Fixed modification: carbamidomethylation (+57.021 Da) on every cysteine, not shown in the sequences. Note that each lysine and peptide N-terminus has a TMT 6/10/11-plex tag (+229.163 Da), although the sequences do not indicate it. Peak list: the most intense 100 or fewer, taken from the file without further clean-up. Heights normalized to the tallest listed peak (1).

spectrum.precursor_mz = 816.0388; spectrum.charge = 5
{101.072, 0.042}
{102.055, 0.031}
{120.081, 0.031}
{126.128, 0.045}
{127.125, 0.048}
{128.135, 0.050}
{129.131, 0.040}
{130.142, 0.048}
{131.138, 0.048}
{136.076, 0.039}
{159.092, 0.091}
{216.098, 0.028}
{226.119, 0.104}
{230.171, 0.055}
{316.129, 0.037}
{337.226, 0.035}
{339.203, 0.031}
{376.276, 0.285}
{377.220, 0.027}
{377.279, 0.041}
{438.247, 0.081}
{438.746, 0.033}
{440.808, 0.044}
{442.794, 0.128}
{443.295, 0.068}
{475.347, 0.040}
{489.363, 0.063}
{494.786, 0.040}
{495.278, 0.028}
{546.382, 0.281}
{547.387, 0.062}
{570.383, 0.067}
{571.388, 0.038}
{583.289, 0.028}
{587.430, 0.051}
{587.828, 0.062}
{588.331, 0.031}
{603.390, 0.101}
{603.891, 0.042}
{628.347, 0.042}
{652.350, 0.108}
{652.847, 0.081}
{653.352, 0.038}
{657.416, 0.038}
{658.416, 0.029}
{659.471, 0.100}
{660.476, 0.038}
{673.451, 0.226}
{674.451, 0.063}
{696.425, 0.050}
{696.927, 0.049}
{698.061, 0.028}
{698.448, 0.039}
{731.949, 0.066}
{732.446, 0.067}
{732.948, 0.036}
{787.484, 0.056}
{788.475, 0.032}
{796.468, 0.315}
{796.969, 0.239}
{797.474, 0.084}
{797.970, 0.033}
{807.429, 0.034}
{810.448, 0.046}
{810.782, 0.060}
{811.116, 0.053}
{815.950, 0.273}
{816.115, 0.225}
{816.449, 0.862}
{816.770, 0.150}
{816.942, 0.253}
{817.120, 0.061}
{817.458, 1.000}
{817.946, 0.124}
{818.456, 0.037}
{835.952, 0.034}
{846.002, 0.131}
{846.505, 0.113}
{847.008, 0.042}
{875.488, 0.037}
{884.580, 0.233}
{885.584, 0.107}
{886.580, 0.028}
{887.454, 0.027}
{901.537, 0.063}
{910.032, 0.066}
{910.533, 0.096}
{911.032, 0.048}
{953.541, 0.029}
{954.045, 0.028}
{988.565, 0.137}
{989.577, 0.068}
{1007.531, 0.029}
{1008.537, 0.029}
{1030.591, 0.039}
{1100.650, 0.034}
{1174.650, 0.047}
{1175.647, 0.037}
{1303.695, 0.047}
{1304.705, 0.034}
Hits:
* KPPVPLDWAEVQSQGEEANADQQSEPQLGLK (99%)
PTMs: only the fixed ones; Chemical formula: C171[13C]12H290N43[15N]3O58; Calculated monoisotopic mass: 4075.1471 Da; Error: +2.6 ppm; Explained intensity: 43%; Bonds covered: 15 of 30; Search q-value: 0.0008; Protein: SUMO-activating enzyme subunit 2 (Uba2, B1WC32)
Labelled peaks: b(10)(2+) 796.468, y(1) 376.276, y(3) 546.382, b(10)(2+)+i 796.969, y(6) 884.580, b(11)(2+) 846.002, y(6)(2+) 442.794, b(11)(2+)+i 846.505, y(6)+i 885.584, internal PQ 226.119, b(7)(2+) 603.390, y(4) 659.471, b(12)(2+)+i 910.533, Imm-W 159.092, b(10)(2+)+2i 797.474, y(6)(2+)+i 443.295, b(9)(2+)+i 732.446, b(9)(2+) 731.949, b(12)(2+) 910.032, y(2) 489.363, y(3)+i 547.387, cleaved tag 230.171, b(1) 587.430, b(8)(2+) 696.425, reporter 128.135, b(8)(2+)+i 696.927, b(12)(2+)+2i 911.032, reporter 127.125, reporter 130.142, reporter 131.138, reporter 126.128, b(4)(2+) 440.808, Imm-Q 101.072, b(11)(2+)+2i 847.008, b(7)(2+)+i 603.891, y(1)+i 377.279, reporter 129.131, y(4)+i 660.476, b(9)(2+)+2i 732.948, y(8) 1100.650, b(10)(2+)+3i 797.970, Imm-E 102.055, internal PQL 339.203, b(13)(2+) 953.541, internal QS 216.098, b(13)(2+)+i 954.045, internal PLDWA 583.289

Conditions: Source species: Rattus norvegicus. The sample: material: adenohypophysis; multiplexed conditions: negative control and GnRH (gonadorelin) treated. Proteolysis: trypsin. These are HCD spectra acquired on Q Exactive HF.